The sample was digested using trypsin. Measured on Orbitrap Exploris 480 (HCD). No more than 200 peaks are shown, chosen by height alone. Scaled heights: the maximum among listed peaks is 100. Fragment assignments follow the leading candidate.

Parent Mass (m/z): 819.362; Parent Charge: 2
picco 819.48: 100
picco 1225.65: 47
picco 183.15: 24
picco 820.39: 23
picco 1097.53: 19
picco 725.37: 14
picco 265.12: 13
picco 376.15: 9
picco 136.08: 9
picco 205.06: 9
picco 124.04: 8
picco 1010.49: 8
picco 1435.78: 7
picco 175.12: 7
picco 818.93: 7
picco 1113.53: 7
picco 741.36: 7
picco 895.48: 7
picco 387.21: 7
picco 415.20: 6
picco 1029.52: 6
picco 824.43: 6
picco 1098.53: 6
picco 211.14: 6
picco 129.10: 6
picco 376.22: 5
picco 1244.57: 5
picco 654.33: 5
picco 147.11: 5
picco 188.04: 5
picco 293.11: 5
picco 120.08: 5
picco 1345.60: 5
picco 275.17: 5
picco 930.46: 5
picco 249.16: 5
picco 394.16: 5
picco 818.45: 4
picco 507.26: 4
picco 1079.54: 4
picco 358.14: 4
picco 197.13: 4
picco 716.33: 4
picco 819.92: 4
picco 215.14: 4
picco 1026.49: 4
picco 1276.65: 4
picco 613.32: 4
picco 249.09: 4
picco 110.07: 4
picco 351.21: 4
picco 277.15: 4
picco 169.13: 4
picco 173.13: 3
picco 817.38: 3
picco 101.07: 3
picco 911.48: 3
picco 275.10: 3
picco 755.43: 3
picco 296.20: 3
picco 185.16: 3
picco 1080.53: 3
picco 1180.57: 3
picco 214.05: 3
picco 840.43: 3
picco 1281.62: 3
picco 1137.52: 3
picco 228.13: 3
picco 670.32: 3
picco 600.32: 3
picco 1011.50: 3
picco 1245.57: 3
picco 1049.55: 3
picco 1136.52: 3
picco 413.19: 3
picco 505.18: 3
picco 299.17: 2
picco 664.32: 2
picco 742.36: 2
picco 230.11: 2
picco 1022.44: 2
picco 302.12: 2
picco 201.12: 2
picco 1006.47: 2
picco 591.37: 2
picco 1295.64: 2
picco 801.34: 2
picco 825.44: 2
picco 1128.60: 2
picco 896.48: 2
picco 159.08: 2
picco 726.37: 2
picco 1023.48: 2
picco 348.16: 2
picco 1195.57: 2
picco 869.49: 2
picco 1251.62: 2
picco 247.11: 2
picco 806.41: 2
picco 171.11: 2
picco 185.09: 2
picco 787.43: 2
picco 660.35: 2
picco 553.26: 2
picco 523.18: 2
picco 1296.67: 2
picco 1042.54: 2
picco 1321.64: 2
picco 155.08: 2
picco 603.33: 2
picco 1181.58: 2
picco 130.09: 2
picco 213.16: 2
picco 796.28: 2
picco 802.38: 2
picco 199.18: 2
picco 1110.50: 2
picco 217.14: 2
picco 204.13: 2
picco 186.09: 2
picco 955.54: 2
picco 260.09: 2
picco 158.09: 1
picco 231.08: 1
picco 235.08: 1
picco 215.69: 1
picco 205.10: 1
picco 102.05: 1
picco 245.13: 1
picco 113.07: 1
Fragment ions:
  147.11 y1 +K
  275.17 y3 +GA
  376.22 y4 +T
  507.26 y5 +M
  654.33 y6 +F
  725.37 y7 +A
  824.43 y8 +V
  895.48 y9 +A
  1010.49 y10 +D
  1097.53 y11 +S
  1244.57 y12 +M[Oxidation]
  1345.60 y13 +T
  293.11 b2 +EY
  394.16 b3 +T
  129.10 y1-18
  130.09 y1-17
  201.12 y2-17
  806.41 y8-18
  1079.54 y11-18
  1180.57 y12-64
  1281.62 y13-64
  275.10 b2-18
  376.15 b3-18
  523.18 b4-18
  796.28 b7-18
  102.05 a1
  265.12 a2
  230.11 int. TGA
  120.08 F immonium
  136.08 Y immonium
  726.37 y7 M+1
  825.44 y8 M+1
  1098.53 y11 M+1
  1245.57 y12 M+1
Best hit: EYTM[Oxidation]SDAVAFMTGAK (confident)
Elemental formula: C70H108N16O25S2
Matched intensity: 27%
Bond coverage: 12 of 14
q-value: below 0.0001
Measured neutral mass: 1636.709 Da
Order not fixed by the main ion series: E1-Y2, G13-A14